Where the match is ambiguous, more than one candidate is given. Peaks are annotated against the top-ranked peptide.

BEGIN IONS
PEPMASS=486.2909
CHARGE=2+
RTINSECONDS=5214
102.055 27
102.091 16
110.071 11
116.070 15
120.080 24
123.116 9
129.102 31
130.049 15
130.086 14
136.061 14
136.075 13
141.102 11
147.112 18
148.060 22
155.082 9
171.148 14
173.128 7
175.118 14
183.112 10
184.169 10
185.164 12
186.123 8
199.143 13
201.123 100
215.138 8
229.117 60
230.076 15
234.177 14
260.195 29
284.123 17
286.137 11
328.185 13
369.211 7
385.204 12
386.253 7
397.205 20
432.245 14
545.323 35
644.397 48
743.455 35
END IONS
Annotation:
mz,ion
147.112,y1 +K
260.195,y2 +I
432.245,y4 +GD
545.323,y5 +I
644.397,y6 +V
743.455,y7 +V
229.117,b2 +DL
328.185,b3 +V
129.102,y1-H2O
130.086,y1-NH3
201.123,a2
171.148,internal VV-CO
199.143,internal VV
286.137,internal IGD
385.204,internal VIGD
Plausible peptides: {"DLVVIGDIK": "very high, 99%"}
Mods: none | Elemental formula: C44H78N10O14 | Error: -2.7 ppm | Cleavages seen: 6 of 8 | Protein: Orotidine 5'-phosphate decarboxylase (pyrF, A0ABX6J5M0) | Position in protein: 97-105 | Species: Blautia producta | Measured neutral mass: 970.567 Da | Order taken from the database: D1-L2, G6-D7

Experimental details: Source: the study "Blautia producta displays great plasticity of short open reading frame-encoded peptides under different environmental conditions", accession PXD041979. Taxonomy: Blautia producta ATCC 27340 = DSM 2950. Cells were lysed by freeze-thaw in guanidine buffer. Large proteins were depleted by ACN precipitation with NaCl/TFA (acidic) or TEAB (basic). Samples were trypsin-digested for bottom-up C18 nanoLC-MS/MS (Q Exactive Plus, DDA HCD) or run intact by top-down C4 LC-FAIMS-MS/MS (Orbitrap Fusion Lumos). Sample details: strain: DSM 2950; genome: CP039126; material: cells; time: exponential phase; medium: YCFA; extract: low-molecular-weight fraction, basic depletion (ACN/TEAB). Protease: trypsin. Fragmentation type: HCD.